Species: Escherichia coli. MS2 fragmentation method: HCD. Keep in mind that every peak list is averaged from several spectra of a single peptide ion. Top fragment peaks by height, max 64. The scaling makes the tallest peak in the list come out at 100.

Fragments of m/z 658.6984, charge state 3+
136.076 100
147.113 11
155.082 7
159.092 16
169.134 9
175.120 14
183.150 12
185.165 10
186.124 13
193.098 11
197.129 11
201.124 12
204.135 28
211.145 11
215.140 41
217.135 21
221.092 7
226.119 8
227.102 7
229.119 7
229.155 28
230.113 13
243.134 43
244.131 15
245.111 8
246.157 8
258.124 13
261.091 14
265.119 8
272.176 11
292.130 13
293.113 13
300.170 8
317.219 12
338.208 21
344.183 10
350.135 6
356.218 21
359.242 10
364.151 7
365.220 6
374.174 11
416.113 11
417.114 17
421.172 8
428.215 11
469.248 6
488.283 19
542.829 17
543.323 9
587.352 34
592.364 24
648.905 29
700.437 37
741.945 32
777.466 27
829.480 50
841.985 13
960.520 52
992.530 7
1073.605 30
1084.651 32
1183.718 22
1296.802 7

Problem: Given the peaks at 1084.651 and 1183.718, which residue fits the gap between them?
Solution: The difference is 99.067, which corresponds to valine (V), residue mass 99.068.

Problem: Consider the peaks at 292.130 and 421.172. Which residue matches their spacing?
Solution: The match is glutamate (E): gap 129.042, residue mass 129.043.

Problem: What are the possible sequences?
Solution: AGYEAWLVGGGVRDLLLGK
Conf.: near certain

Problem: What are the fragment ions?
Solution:
* 136.08 = Imm-Y
* 741.95 = y14++
* 1084.65 = y11
* 648.91 = y13++
* 204.14 = y2
* 777.47 = y15++
* 592.36 = y12++
* 1183.72 = y12
* 542.83 = y11++
* 159.09 = Imm-W
* 292.13 = b3
* 186.12 = y2-H2O
* 841.99 = y16++
* 317.22 = y3
* 147.11 = y1
* 543.32 = y11++ iso1
* 421.17 = b4
* 364.15 = internal YEA
* 1296.80 = y13
* 350.14 = internal GYE

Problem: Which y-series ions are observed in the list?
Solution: y1, y2, y3, y11, y12, y13, y14, y15 and y16.

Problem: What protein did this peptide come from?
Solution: Poly(A) polymerase I (pcnB, P0ABF1), residues 58 to 76.

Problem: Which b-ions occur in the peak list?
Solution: b3 and b4.

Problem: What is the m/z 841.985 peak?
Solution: m/z 841.985 is identified as y16++, representing the last 16 residues (EAWLVGGGVRDLLLGK), charge 2+.